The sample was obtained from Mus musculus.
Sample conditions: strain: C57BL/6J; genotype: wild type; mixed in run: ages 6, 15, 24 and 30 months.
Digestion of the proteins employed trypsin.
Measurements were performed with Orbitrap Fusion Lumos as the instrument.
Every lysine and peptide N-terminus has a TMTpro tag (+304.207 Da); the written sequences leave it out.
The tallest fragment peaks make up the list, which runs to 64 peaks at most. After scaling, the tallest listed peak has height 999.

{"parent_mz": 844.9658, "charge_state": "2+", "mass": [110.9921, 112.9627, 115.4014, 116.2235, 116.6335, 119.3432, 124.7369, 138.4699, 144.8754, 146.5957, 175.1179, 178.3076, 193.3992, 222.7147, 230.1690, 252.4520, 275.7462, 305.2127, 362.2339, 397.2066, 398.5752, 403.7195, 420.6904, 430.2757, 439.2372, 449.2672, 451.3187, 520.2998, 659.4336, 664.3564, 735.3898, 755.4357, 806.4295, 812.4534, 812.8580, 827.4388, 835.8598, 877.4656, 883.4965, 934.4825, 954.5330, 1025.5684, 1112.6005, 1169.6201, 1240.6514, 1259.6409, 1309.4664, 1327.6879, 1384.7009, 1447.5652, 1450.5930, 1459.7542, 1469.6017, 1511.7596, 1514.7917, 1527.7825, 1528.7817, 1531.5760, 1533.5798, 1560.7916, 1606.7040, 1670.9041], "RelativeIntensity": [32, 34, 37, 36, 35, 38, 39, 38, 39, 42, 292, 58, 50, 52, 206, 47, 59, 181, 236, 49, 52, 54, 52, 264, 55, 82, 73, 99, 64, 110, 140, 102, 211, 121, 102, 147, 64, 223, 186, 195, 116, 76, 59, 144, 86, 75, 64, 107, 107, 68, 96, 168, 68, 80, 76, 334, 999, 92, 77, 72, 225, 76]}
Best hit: GSAGSAAAGPVEAAIR, 0.99
Backbone bonds with an ion: 11 of 15; Species: Mus musculus; Neutral mass: 1687.917 Da; Order not fixed by the main ion series: P10-E12, A13-I15
Matched peaks: 175.1179: y1+; 305.2127: cleaved tag; 362.2339: b1+; 397.2066: int. PVEA; 430.2757: y4+; 449.2672: b2+; 520.2998: b3+; 664.3564: b5+; 735.3898: b6+; 755.4357: y7+; 806.4295: b7+; 812.4534: y8+; 877.4656: b8+; 883.4965: y9+; 934.4825: b9+; 954.5330: y10+; 1025.5684: y11+; 1112.6005: y12+; 1169.6201: y13+; 1240.6514: y14+; 1259.6409: b12+; 1327.6879: y15+; 1514.7917: b15+